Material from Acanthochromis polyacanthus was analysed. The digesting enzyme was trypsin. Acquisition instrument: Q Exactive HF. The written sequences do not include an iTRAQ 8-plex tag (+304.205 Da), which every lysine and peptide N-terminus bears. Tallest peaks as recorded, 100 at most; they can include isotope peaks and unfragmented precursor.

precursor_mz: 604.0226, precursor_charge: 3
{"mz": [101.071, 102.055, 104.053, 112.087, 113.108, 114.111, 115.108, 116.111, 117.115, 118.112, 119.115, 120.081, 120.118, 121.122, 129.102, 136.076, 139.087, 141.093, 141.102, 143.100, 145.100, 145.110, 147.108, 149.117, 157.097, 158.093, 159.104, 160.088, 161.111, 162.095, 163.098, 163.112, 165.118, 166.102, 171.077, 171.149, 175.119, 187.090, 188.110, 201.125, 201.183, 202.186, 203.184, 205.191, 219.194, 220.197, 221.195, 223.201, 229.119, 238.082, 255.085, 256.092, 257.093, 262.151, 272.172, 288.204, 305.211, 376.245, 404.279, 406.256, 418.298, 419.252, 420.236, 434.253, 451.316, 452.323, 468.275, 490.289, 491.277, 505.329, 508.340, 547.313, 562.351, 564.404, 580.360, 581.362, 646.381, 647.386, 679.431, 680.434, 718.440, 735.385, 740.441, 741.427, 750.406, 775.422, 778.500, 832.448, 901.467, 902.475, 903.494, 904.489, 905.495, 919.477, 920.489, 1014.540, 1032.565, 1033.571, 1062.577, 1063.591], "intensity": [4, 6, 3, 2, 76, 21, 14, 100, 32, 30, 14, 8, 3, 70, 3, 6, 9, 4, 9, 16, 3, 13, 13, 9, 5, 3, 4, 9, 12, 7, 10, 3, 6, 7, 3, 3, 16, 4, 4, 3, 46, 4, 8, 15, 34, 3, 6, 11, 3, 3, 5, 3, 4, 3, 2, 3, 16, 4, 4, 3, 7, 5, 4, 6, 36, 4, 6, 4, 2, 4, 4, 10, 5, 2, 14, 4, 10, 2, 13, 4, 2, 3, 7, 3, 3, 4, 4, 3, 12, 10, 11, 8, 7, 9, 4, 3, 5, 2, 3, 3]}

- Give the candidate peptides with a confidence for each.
  NAGVEGSLVVEK
Probability: 99%

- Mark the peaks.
  102.055  immonium E
113.108  reporter ion
114.111  reporter ion
115.108  reporter ion
116.111  reporter ion
117.115  reporter ion
118.112  reporter ion
119.115  reporter ion
120.118  reporter ion
121.122  reporter ion
305.211  cleaved tag
419.252  b1+
451.316  y1+
452.323  y1+ 13C
490.289  b2+
547.313  b3+
562.351  y2-H2O+
580.360  y2+
581.362  y2+ 13C
646.381  b4+
647.386  b4+ 13C
679.431  y3+
680.434  y3+ 13C
775.422  b5+
778.500  y4+
832.448  b6+
901.467  b7-H2O+
902.475  b7-H2O+ 13C
919.477  b7+
1014.540  b8-H2O+
1032.565  b8+
1033.571  b8+ 13C

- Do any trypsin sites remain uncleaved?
  No site was missed.